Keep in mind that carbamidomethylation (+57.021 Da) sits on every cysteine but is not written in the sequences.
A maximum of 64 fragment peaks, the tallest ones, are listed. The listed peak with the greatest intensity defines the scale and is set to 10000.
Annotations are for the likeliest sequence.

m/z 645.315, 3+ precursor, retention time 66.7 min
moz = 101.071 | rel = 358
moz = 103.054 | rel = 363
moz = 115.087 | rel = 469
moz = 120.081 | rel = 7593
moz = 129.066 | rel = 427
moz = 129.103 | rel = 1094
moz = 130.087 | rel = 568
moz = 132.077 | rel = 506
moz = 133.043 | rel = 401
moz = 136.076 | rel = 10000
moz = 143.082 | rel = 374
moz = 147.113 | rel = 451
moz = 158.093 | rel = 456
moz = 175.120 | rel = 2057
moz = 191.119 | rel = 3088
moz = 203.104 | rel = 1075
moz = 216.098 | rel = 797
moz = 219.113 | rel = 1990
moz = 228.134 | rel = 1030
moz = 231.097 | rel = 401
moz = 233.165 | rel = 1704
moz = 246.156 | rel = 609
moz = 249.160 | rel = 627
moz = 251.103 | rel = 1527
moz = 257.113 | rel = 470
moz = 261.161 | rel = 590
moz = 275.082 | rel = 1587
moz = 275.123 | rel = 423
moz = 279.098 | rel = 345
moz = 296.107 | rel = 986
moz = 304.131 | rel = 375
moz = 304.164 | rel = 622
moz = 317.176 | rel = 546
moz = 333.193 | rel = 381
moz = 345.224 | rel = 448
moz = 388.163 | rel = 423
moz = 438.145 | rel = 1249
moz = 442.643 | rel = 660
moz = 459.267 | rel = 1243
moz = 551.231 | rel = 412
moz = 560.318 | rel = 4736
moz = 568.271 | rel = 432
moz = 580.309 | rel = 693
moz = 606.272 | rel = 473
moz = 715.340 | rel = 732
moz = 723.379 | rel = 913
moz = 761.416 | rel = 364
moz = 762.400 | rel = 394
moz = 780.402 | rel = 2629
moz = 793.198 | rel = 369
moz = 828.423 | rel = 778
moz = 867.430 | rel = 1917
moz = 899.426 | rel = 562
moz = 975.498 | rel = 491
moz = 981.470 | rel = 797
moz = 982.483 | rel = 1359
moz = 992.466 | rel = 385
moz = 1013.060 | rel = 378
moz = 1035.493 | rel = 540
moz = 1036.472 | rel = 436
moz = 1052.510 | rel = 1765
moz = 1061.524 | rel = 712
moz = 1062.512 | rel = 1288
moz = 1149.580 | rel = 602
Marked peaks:
y1	175.120
y2	246.156
y3	345.224
y4	459.267
y5	560.318
y6	723.379
y7	780.402
y8	867.430
y9	981.470
y10	1052.510
b2	219.113
b5	606.272
y1-NH3	158.093
y7-H2O	762.400
y10-NH3	1035.493
a2	191.119
int(TN)	216.098
int(IN)	228.134
int(FI-CO)	233.165
int(FI)	261.161
int(NC)	275.082
int(INC)	388.163
int(NCY)	438.145
int(INCY)	551.231
immonium F	120.081
immonium C(cam)	133.043
immonium Y	136.076
Sequence: AFINCYIANSGYTNVAR
Assignment confidence: high, 99%
Modified residues: only the fixed ones; Molecular formula: C85H128N24O26S; Share of listed intensity explained: 69%; Backbone bonds with an ion: 12 of 16; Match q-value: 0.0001; Protein match: Glutaconate CoA-transferase subunit A (HMPREF9195_01431, A0AA87NU66); Position in protein: 69-85; Observed mass: 1932.923 Da; Stretches of unproven order: A1-F2, I3-C5, Y6-I7

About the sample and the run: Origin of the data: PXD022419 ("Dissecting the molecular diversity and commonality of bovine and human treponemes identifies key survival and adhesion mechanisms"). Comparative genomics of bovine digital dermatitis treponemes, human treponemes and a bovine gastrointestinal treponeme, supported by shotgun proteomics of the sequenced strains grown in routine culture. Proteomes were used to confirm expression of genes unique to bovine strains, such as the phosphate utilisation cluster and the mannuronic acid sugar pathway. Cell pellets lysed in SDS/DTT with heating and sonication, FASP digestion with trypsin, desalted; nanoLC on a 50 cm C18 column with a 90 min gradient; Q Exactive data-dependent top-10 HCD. Sample details: organism: Treponema sp. T19; material: cell pellet. The sample was digested using trypsin. The peptides were measured on Q Exactive.